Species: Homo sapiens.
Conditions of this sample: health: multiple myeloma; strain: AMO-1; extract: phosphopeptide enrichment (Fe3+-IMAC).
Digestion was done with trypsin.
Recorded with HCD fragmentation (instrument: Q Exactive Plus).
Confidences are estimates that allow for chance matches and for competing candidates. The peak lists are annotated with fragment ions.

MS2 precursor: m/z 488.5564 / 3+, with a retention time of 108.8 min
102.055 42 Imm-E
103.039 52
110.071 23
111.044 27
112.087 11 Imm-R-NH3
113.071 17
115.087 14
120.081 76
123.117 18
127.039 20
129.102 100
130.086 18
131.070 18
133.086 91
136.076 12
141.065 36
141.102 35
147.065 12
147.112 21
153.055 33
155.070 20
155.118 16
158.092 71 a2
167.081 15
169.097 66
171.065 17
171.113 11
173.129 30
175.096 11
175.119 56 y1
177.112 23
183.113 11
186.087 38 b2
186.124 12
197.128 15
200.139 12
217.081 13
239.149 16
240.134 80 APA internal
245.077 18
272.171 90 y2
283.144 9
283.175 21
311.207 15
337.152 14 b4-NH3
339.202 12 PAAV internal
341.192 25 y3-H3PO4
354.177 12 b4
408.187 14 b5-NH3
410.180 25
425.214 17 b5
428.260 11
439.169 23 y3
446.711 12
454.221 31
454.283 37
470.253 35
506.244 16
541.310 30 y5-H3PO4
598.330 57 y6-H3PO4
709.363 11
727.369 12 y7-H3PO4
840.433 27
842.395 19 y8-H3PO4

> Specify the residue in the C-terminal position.
R (arginine).

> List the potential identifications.
NAPAAVDEGSIS[Phospho]PR
Confidence: secure

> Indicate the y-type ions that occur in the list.
y1, y2 and y3.

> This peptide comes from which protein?
DNA excision repair protein ERCC-5 (ERCC5, P28715), residues 373 to 386.

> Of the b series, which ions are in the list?
b2, b4 and b5.

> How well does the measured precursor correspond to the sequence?
The calculated value is m/z 488.5557, and the resulting error is +1.4 ppm.